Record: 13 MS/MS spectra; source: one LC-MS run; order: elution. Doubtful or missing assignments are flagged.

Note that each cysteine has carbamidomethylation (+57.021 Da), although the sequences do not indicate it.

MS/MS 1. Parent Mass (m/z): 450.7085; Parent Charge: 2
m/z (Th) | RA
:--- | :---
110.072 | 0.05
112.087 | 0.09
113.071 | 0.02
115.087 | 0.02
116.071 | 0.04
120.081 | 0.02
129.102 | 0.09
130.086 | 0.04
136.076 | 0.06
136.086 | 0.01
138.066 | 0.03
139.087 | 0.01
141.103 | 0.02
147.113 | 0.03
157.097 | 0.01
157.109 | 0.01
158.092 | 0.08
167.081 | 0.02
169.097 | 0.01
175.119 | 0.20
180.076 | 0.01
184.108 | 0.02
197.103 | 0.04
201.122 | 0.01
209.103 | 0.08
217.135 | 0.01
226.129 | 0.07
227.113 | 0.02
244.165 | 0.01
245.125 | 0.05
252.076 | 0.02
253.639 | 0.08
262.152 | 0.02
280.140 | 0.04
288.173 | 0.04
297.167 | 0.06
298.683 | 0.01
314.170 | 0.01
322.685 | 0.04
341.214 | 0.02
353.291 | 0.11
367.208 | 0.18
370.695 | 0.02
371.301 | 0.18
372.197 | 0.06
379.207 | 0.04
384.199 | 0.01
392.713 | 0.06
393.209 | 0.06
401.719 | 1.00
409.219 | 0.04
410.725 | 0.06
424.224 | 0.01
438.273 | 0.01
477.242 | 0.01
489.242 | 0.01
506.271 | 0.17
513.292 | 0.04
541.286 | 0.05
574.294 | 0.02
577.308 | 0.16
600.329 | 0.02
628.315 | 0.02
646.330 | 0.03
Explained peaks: y1 175.119, y2 262.152, y3 409.219, y4 506.271, y4^2 253.639, y5 577.308, y6^2 367.208, y1-H2O 157.109, y1-NH3 158.092, y2-NH3 245.125, y4-NH3 489.242, b2-H3PO4 226.129, b3-H3PO4 297.167, b5-H3PO4 541.286, b6-H3PO4 628.315, precursor-H3PO4^2 401.719, internal-AP-CO 141.103, internal-AP 169.097, imm. R-NH3 112.087, imm. F 120.081
Best match: S(+79.97)RAPFSR (confidence 99%)
PTMs: phosphorylation on S1 | Elemental formula: C35H58N13O13P | Explained intensity: 60% | Bonds covered: 6 of 6 | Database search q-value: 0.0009 | Protein match: Melanoma-associated antigen B1 (MAGEB1, P43366) | Species: Homo sapiens

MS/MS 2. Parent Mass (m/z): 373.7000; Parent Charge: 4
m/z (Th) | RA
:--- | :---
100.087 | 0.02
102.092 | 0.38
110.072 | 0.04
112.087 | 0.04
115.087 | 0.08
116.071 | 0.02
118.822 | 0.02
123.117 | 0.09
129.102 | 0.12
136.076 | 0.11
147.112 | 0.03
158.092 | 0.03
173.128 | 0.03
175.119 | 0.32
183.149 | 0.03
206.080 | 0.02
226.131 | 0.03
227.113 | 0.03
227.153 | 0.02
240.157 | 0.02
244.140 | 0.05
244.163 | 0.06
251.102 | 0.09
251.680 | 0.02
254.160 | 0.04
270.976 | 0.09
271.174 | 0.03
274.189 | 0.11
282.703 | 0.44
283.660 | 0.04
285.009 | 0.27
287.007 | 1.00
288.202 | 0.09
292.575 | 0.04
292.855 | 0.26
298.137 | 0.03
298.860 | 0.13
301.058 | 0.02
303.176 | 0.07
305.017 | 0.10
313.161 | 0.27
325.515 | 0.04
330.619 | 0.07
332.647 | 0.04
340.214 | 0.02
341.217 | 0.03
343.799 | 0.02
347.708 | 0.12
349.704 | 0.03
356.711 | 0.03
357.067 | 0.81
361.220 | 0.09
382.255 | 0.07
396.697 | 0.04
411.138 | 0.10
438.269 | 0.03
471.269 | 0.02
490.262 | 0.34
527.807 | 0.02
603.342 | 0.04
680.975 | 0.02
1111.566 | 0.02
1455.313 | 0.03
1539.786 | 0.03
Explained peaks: y1 175.119, y2 288.202, y4 490.262, y5 603.342, y9^3 361.220, b2 244.140, b3 411.138, b5^2 332.647, b6^2 396.697, y1-NH3 158.092, y2-NH3 271.174, b2-H2O 226.131, b2-NH3 227.113, b3-H3PO4 313.161, b5-H3PO4^2 283.660, b6-H3PO4^2 347.708, internal-PRK 382.255, imm. R-NH3 112.087
Best match: SRS(+79.97)PRKPIDSLR (confidence 99%)
PTMs: phosphorylation on S3 | Elemental formula: C59H107N22O21P | Explained intensity: 26% | Bonds covered: 8 of 11 | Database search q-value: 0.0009 | Protein match: Serine/arginine repetitive matrix protein 2 (SRRM2, Q9UQ35) | Species: Homo sapiens

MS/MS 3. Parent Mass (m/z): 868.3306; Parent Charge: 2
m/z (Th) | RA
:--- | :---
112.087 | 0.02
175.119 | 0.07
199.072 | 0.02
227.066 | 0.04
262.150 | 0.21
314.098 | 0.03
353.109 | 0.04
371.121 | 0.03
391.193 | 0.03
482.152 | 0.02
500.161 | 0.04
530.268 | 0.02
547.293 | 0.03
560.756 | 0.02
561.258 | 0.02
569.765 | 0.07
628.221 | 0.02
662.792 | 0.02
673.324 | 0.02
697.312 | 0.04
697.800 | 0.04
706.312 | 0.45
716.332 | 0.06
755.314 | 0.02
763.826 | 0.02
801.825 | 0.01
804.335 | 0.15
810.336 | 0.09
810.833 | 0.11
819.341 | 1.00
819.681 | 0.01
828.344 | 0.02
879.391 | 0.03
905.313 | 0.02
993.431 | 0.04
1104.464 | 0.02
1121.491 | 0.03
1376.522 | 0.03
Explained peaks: y1 175.119, y2 262.150, y3 391.193, y4 547.293, y9^2 569.765, y11^2 662.792, y12^2 706.312, y13^2 763.826, y4-NH3 530.268, y6-NH3 716.332, y7-NH3 879.391, y8-NH3 993.431, y9-NH3 1121.491, y9-H2O^2 560.756, y12-H2O^2 697.312, y12-NH3^2 697.800, y13-NH3^2 755.314, b2-H3PO4 227.066, b3-H3PO4 314.098, b4-H3PO4 371.121, b5-H3PO4 500.161, b6-H3PO4 628.221, b12-H3PO4 1376.522, precursor-H3PO4^2 819.341, imm. R-NH3 112.087, y9-H2O^2 13C 561.258
Best match: (+42.01)-S(+79.97)DSGEQNYGERESR (confidence 98%)
PTMs: acetylation on the N-terminus and phosphorylation on S1 | Elemental formula: C64H99N22O33P | Explained intensity: 82% | Bonds covered: 8 of 13 | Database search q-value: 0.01 | Protein match: Transformer-2 protein homolog beta (TRA2B, P62995) | Species: Homo sapiens

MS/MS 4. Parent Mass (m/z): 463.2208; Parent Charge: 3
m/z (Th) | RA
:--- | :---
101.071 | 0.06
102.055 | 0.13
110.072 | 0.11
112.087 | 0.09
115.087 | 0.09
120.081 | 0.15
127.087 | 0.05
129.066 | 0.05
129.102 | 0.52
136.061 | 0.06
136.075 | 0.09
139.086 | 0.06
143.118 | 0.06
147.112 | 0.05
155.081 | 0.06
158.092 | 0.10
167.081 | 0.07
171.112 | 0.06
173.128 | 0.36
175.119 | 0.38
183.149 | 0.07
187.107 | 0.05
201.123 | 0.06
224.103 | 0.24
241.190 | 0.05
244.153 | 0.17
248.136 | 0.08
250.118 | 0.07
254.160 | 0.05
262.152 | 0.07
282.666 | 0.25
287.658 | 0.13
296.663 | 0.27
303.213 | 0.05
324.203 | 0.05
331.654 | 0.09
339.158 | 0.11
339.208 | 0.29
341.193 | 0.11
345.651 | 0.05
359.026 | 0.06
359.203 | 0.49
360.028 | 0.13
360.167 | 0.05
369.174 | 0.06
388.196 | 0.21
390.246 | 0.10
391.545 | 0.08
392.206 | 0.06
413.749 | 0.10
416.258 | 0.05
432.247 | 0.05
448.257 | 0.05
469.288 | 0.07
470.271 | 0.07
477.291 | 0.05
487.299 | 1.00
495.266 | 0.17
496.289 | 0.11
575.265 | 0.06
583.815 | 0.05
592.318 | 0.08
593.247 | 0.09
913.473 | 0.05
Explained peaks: y1 147.112, y2 303.213, y3 390.246, y4 487.299, y4^2 244.153, b2 201.123, y1-H2O 129.102, y4-H2O 469.288, y4-NH3 470.271, b5-H3PO4 593.247, b6-H3PO4^2 345.651, a2 173.128, internal-PSR 341.193, imm. R-NH3 112.087
Best match: SLS(+79.97)RS(+79.97)PLPSRK (confidence 65%); alternatively S(+79.97)LSRS(+79.97)PLPSRK (confidence 25%); alternatively S(+79.97)LS(+79.97)RSPLPSRK (confidence 10%)
Protein match: Cyclin-dependent kinase 12 (CDK12, Q9NYV4) | Species: Homo sapiens

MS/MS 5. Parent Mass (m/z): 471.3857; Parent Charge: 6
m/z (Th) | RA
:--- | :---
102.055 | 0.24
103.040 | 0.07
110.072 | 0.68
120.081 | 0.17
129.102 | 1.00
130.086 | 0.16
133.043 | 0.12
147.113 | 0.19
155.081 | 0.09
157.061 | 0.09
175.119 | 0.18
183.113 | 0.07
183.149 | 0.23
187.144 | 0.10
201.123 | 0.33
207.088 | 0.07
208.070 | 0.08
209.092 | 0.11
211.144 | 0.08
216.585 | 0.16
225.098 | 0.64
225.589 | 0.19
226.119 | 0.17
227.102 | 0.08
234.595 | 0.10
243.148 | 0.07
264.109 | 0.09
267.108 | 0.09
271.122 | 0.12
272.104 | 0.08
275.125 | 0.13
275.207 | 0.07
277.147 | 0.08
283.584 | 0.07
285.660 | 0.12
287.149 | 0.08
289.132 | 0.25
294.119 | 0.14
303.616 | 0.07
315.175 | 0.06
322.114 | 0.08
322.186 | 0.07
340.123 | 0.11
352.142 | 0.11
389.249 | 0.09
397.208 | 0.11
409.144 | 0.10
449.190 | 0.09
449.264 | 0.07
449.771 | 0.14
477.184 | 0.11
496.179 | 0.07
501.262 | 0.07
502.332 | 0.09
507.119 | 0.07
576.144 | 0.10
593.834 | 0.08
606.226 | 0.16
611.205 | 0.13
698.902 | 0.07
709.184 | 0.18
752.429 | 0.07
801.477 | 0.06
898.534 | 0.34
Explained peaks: y1 147.113, y2 275.207, y3 389.249, y4 502.332, y7 801.477, y8 898.534, y8^2 449.771, y10^2 593.834, y12^2 698.902, b2 225.098, b4 507.119, b6 709.184, y1-H2O 129.102, y1-NH3 130.086, b2-H2O 207.088, b3-H3PO4 294.119, b4-H3PO4 409.144, b5-H3PO4 496.179, b5-H2O 576.144, b6-H3PO4 611.205, internal-SDH-H2O 322.114, internal-SDH 340.123, internal-PGLE 397.208, internal-SDHH 477.184, imm. E 102.055, imm. H 110.072, imm. C(cam) 133.043
Best match: SHS(+79.97)DSDLSDHHEPICKPGLELNKK (confidence 90%); alternatively SHSDS(+79.97)DLSDHHEPICKPGLELNKK (confidence 5%)
PTMs: phosphorylation on S3 | Elemental formula: C115H184N35O44PS | Explained intensity: 55% | Bonds covered: 11 of 23 | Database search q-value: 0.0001 | Protein match: Protein phosphatase Slingshot homolog 2 (SSH2, Q76I76) | Species: Homo sapiens

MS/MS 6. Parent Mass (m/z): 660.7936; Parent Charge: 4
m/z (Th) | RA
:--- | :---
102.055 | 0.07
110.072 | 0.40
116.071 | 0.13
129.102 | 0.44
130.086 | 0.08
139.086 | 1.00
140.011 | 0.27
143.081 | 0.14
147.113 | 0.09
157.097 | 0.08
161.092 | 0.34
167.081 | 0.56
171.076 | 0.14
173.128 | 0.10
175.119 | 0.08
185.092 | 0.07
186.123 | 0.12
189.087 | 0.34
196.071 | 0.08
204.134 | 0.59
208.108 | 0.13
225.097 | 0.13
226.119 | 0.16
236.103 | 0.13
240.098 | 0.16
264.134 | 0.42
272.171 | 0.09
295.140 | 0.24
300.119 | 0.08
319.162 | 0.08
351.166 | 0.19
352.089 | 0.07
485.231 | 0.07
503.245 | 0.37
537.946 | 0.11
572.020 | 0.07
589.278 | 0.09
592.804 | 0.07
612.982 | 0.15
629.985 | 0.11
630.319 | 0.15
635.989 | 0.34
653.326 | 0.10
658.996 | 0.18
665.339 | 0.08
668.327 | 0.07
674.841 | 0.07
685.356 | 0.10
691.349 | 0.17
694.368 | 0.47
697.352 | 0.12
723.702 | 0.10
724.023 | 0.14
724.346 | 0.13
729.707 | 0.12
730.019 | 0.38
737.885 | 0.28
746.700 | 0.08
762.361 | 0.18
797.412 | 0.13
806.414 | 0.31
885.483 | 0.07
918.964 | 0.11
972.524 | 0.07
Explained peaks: y1 147.113, y2 204.134, y3 319.162, y5 503.245, y13^2 694.368, y14^2 737.885, y15^2 806.414, y15^3 537.946, y17^2 918.964, y17^3 612.982, y21^3 762.361, y21^4 572.020, b2 189.087, y1-H2O 129.102, y1-NH3 130.086, y2-H2O 186.123, y5-H2O 485.231, y15-H2O^2 797.412, b2-H2O 171.076, a2 161.092, internal-PSD 300.119, internal-SS(+79.97)P 352.089, imm. H 110.072
Best match: TSS(+79.97)PPSS(+79.97)PQHSPALRDFGKPSDGK (confidence 50%); alternatively TSSPPS(+79.97)S(+79.97)PQHSPALRDFGKPSDGK (confidence 15%); alternatively TSS(+79.97)PPS(+79.97)SPQHSPALRDFGKPSDGK (confidence 10%)

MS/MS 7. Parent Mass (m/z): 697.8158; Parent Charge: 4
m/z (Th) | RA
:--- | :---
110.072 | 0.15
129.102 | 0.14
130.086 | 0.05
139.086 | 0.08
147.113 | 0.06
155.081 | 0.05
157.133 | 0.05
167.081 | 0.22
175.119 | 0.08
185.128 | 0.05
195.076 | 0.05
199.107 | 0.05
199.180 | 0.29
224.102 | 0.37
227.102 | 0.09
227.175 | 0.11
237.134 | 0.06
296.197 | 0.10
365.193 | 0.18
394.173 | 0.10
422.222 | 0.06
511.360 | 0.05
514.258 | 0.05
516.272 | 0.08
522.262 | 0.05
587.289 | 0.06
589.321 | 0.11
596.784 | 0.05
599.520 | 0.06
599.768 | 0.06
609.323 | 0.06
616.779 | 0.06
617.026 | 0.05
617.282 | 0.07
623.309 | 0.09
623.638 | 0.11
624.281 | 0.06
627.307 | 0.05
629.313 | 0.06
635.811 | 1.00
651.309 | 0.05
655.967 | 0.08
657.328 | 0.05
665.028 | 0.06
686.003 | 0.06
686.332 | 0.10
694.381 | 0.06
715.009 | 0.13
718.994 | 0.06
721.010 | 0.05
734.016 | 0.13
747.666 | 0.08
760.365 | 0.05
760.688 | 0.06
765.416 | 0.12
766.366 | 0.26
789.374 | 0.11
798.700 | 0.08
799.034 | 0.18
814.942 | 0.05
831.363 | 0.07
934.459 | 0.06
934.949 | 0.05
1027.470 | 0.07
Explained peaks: y1 175.119, y4 522.262, y5 651.309, y10^2 587.289, y11^2 635.811, y17^3 655.967, y20^3 747.666, y22^3 799.034, y22^4 599.520, b2 227.175, b3 394.173, y11-NH3^2 627.307, y17-H3PO4^2 934.459, b3-H3PO4 296.197, a2 199.180, y22^4 13C 599.768
Best match: IIS(+79.97)PGSSTPSSTRS(+79.97)PPPGRDESYPR (confidence 50%); alternatively IIS(+79.97)PGSSTPS(+79.97)STRSPPPGRDESYPR (confidence 10%); alternatively IIS(+79.97)PGSSTPSS(+79.97)TRSPPPGRDESYPR (confidence 10%)

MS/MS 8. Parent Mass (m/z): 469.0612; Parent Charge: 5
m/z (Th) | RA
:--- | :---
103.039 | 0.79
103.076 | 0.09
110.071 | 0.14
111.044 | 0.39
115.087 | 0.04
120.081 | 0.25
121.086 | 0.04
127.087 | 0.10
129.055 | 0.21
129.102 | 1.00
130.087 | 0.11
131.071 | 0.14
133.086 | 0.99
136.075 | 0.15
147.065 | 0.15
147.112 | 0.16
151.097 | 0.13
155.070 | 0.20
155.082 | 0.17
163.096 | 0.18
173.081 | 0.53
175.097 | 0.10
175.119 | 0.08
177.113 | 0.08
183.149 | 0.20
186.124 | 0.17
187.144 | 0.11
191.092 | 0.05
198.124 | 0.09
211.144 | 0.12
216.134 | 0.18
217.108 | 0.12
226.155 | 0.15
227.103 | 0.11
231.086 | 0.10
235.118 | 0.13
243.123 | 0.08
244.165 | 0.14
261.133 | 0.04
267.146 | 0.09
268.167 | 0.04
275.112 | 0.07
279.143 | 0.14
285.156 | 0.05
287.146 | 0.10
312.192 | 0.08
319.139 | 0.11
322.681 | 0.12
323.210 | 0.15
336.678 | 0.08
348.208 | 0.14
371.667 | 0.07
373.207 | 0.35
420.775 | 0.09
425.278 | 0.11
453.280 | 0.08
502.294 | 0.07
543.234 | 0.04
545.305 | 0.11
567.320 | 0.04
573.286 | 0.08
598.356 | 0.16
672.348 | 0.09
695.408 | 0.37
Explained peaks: y1 147.112, y3 373.207, y5 598.356, y6 695.408, y6^2 348.208, y1-H2O 129.102, y1-NH3 130.087, b2-H3PO4 198.124, b3-H3PO4 285.156, b5-H3PO4 573.286, b5-H3PO4^2 287.146, b6-H3PO4 672.348, b6-H3PO4^2 336.678
Best match: S(+79.97)KSCKVPGLGKPLTLPPKPEK (confidence 45%); alternatively SKS(+79.97)CKVPGLGKPLTLPPKPEK (confidence 45%)
Protein match: 182 kDa tankyrase-1-binding protein (TNKS1BP1, Q9C0C2) | Species: Homo sapiens

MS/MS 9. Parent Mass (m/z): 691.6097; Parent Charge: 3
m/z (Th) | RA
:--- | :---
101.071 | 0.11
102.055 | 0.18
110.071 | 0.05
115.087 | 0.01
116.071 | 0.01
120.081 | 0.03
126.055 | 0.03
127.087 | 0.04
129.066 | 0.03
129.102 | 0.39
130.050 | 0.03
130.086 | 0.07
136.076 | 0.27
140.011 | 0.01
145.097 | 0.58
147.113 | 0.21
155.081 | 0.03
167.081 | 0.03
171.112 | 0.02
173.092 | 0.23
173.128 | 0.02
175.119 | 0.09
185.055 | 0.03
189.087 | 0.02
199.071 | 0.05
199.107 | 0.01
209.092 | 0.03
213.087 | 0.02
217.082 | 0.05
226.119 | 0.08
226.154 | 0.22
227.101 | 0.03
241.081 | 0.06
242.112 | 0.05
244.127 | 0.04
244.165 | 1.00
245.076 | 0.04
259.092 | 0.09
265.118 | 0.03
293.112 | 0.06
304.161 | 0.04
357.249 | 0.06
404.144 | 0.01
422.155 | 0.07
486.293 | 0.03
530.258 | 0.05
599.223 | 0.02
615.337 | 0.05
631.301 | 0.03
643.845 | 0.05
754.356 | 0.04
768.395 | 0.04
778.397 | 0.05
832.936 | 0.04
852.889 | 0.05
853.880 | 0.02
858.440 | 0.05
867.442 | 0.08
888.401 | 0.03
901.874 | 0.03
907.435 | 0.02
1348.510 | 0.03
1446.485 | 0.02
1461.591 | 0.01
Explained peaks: y1 147.113, y2 244.165, y3 357.249, y4 486.293, y5 615.337, y6 778.397, y7 907.435, b2 173.092, y1-H2O 129.102, y1-NH3 130.086, y2-H2O 226.154, y15-H3PO4^2 901.874, b2-H2O 155.081, b3-H3PO4 242.112, b11-H3PO4^2 599.223, a2 145.097, internal-SE-CO 189.087, internal-SE-H2O 199.071, internal-SE 217.082, internal-EE-H2O 241.081, internal-EE 259.092, internal-EY-CO 265.118, internal-EY 293.112, internal-EYE-H2O 404.144, internal-EYE 422.155, imm. E 102.055, imm. Y 136.076
Best match: TAS(+79.97)ETRSEGS(+79.97)EYEEIPK (confidence 40%); alternatively TAS(+79.97)ETRS(+79.97)EGSEYEEIPK (confidence 25%); alternatively TASETRS(+79.97)EGS(+79.97)EYEEIPK (confidence 15%); alternatively TAS(+79.97)ET(+79.97)RSEGSEYEEIPK (confidence 10%)
Protein match: Protein PRRC2A (PRRC2A, P48634) | Species: Homo sapiens

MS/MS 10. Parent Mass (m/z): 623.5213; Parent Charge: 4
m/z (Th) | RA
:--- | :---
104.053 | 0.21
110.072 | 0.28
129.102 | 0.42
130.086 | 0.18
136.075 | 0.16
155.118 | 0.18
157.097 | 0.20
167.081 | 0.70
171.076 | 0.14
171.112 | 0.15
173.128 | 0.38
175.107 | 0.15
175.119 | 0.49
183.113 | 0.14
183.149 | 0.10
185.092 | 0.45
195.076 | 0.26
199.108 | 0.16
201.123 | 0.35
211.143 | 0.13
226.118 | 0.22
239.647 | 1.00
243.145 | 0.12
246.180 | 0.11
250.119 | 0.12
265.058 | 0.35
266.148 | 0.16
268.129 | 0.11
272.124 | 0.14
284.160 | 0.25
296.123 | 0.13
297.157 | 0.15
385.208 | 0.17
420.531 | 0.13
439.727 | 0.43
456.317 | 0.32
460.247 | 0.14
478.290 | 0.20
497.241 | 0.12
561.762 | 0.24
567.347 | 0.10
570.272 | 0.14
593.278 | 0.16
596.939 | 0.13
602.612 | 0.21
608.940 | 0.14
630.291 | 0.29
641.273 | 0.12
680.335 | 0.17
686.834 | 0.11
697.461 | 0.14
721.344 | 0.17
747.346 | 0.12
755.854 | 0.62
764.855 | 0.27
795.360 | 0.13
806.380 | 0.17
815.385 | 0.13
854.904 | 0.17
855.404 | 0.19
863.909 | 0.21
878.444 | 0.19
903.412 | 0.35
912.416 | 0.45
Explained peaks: y1 175.119, y3 478.290, y3^2 239.647, y7 878.444, y7^2 439.727, y8^2 497.241, y9^2 561.762, y10^2 630.291, y10^3 420.531, y11^2 686.834, y15^3 608.940, b2 201.123, y12-H3PO4^2 721.344, y13-H3PO4^2 764.855, y14-H3PO4^2 815.385, y15-H3PO4^2 863.909, b2-H2O 183.113, b3-H2O 284.160, b4-H2O 385.208, a2 173.128, internal-DGV 272.124, imm. H 110.072
Best match: LSTTPS(+79.97)PTSS(+79.97)LHEDGVEDFRR (confidence 40%); alternatively LSTT(+79.97)PSPTSS(+79.97)LHEDGVEDFRR (confidence 25%); alternatively LST(+79.97)TPSPTSS(+79.97)LHEDGVEDFRR (confidence 15%); alternatively LS(+79.97)TTPSPTSS(+79.97)LHEDGVEDFRR (confidence 5%)
Protein match: TOX high mobility group box family member 4 (TOX4, O94842) | Species: Homo sapiens

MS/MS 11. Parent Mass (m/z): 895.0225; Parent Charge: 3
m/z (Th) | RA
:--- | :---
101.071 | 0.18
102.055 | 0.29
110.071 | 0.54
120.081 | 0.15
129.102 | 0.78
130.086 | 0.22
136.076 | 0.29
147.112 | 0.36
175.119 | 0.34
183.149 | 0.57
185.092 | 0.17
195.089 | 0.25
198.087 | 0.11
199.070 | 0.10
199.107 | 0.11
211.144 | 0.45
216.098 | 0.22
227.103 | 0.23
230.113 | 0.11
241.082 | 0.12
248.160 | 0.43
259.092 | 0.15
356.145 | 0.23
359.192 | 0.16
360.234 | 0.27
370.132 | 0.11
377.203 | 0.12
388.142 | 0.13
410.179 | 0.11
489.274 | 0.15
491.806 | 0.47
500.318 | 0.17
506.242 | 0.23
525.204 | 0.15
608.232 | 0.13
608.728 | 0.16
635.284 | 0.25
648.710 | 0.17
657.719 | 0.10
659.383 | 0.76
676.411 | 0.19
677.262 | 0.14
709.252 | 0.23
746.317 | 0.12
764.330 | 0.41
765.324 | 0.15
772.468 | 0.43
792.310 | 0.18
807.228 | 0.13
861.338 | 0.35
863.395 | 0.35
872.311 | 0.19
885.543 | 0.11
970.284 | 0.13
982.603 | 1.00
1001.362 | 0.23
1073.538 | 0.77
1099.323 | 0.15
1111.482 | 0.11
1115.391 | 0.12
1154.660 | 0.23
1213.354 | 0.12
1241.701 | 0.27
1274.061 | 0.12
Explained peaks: y1 147.112, y2 248.160, y3 377.203, y4 506.242, y6 764.330, y7 863.395, y9 1073.538, b6 635.284, b10 1115.391, y1-H2O 129.102, y1-NH3 130.086, y3-H2O 359.192, y6-H2O 746.317, internal-PEE 356.145, internal-PEEHD 608.232, imm. Q 101.071, imm. E 102.055, imm. H 110.071
Best match: AAPEEHDS(+79.97)PTEAS(+79.97)QPIVEEEETK (confidence 80%); alternatively AAPEEHDS(+79.97)PT(+79.97)EASQPIVEEEETK (confidence 10%)
Protein match: Probable ATP-dependent RNA helicase DDX47 (DDX47, Q9H0S4) | Species: Homo sapiens

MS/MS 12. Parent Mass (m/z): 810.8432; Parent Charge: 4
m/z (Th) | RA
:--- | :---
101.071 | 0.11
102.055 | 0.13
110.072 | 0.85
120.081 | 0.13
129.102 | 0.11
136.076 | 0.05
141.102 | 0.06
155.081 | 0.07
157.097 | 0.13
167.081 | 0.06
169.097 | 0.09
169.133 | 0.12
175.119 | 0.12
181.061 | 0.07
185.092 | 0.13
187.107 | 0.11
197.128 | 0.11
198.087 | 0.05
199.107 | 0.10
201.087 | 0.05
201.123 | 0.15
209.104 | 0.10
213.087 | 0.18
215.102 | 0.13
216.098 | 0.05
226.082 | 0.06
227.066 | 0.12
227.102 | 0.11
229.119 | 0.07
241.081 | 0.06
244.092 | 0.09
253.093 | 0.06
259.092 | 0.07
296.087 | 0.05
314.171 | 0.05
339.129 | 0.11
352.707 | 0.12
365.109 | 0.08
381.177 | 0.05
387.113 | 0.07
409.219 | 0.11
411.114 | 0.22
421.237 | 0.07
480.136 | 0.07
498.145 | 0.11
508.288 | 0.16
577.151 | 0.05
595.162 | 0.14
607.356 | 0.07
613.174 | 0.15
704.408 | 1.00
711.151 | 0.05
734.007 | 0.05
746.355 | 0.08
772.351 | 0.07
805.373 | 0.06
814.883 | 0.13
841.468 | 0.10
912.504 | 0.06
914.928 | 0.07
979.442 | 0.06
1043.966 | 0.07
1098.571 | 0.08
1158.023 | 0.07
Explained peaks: y1 175.119, y3 409.219, y4 508.288, y5 607.356, y6 704.408, y6^2 352.707, y7 841.468, y7^2 421.237, y8 912.504, y10 1098.571, y13^2 746.355, y14^2 814.883, y16^2 914.928, y17^2 979.442, y18^2 1043.966, y19^3 734.007, y20^2 1158.023, y20^3 772.351, y21^3 805.373, b2 244.092, b2-H2O 226.082, b2-NH3 227.066, b6-NH3 711.151, a1 101.071, a2 216.098, internal-PV-CO 169.133, internal-DV-CO 187.107, internal-PV 197.128, internal-EA 201.087, internal-DI-CO 201.123, internal-AH 209.104, internal-DV 215.102, internal-DI 229.119, internal-EE-H2O 241.081, internal-HD 253.093, internal-EE 259.092, internal-DVV 314.171, imm. E 102.055, imm. H 110.072, imm. F 120.081
Best match: QDSDS(+79.97)DVVDIEEAEHDFMGEAHPVVFSR (confidence 55%); alternatively QDS(+79.97)DSDVVDIEEAEHDFMGEAHPVVFSR (confidence 45%)
Protein match: Calmodulin-regulated spectrin-associated protein 1 (CAMSAP1, Q5T5Y3) | Species: Homo sapiens

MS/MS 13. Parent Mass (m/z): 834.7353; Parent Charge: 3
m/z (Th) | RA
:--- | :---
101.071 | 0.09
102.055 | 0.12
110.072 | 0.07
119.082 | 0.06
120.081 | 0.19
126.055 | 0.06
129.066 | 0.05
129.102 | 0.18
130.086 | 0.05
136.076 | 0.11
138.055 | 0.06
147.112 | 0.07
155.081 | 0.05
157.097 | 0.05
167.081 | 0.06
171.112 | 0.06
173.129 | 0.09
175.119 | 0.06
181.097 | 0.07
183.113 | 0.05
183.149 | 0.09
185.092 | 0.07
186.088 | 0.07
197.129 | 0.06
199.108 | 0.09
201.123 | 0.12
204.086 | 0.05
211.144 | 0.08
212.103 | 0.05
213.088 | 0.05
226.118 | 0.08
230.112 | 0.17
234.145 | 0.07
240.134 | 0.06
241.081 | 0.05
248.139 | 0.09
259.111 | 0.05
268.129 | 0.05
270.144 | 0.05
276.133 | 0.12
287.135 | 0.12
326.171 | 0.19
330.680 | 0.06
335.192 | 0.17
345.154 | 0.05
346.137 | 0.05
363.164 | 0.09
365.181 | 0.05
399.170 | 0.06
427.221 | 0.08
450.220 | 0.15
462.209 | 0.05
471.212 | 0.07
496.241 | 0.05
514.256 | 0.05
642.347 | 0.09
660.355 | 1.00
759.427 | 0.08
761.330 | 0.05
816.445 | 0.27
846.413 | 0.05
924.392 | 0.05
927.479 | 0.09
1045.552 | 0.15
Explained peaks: y1 147.112, y2 234.145, y3 335.192, y4 450.220, y6 660.355, y6^2 330.680, y7 759.427, y8 816.445, y10 1045.552, b2 276.133, b3 363.164, y1-H2O 129.102, y1-NH3 130.086, y6-H2O 642.347, y9-NH3 927.479, b2-NH3 259.111, b3-H2O 345.154, b3-NH3 346.137, b7-H3PO4 761.330, a1 101.071, a2 248.139, internal-GV 157.097, internal-SP-H2O 167.081, internal-PT-CO 171.112, internal-LS-CO 173.129, internal-PT-H2O 181.097, internal-LS-H2O 183.113, internal-PL-CO 183.149, internal-SP 185.092, internal-QG 186.088, internal-VP 197.129, internal-PT 199.108, internal-LS 201.123, internal-PL 211.144, internal-TQ-H2O 212.103, internal-TQ 230.112, internal-TQG 287.135, internal-PLD 326.171, internal-PLDT 427.221, imm. F 120.081
Best match: QFSPTMS(+79.97)PTLSSITQGVPLDTSK (confidence 75%); alternatively QFSPT(+79.97)MSPTLSSITQGVPLDTSK (confidence 5%); alternatively QFSPTMSPTLS(+79.97)SITQGVPLDTSK (confidence 5%); alternatively QFSPTMSPTLSS(+79.97)ITQGVPLDTSK (confidence 5%)
Protein match: CREB-regulated transcription coactivator 2 (CRTC2, Q53ET0) | Species: Homo sapiens

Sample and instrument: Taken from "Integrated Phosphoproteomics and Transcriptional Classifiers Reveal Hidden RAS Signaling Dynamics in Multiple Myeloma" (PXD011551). Taxon: Homo sapiens. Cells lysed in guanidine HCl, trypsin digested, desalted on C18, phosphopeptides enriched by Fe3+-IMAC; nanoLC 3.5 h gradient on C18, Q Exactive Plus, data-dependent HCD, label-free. Sample details: health: multiple myeloma; strain: AMO-1; extract: phosphopeptide enrichment (Fe3+-IMAC). Enzyme used for proteolysis: trypsin. Mass spectrometer Q Exactive Plus, fragmentation HCD.